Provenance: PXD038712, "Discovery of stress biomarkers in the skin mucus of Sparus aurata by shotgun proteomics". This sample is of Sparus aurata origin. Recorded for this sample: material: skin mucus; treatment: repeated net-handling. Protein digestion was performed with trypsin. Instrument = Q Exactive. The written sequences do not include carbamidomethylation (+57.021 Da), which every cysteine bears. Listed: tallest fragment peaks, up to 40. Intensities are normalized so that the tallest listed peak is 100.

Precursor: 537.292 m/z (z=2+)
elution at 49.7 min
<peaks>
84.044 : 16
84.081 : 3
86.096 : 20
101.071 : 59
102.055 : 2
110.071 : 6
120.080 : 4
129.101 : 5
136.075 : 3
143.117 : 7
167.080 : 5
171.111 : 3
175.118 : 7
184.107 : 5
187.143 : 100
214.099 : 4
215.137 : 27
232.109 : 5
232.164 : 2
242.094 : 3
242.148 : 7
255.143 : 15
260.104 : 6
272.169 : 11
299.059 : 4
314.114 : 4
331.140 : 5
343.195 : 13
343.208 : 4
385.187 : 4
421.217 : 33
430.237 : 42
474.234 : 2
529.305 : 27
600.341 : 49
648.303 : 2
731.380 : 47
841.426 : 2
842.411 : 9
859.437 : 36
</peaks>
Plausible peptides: {"TLQMAVSAPR": "99%"}
Modified residues: none
Formula: C45H80N14O14S
Calculated mass: 1072.5699 Da
Explained intensity: 83%
Backbone bonds with an ion: 8 of 9
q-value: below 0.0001
From protein: Scinderin like a (scinla, A0A671V506)
Protein's organism: Sparus aurata
Precursor neutral mass: 1072.569 Da
Ion assignments:
187.14  a(2)
101.07  imm Q
600.34  y(6)
430.24  y(4)
859.44  y(8)
421.22  y(8)-H2O 2+
529.31  y(5)
215.14  b(2)
86.10  imm L/I
84.04  imm Q-NH3
255.14  y(2)-NH3
343.20  b(3)
272.17  y(2)
842.41  y(8)-NH3
175.12  y(1)
242.15  LQ internal
143.12  AV-CO internal
260.10  QM internal
232.11  QM-CO internal
331.14  QMA internal
343.21  y(3)
171.11  AV internal
474.23  b(4)
841.43  y(8)-H2O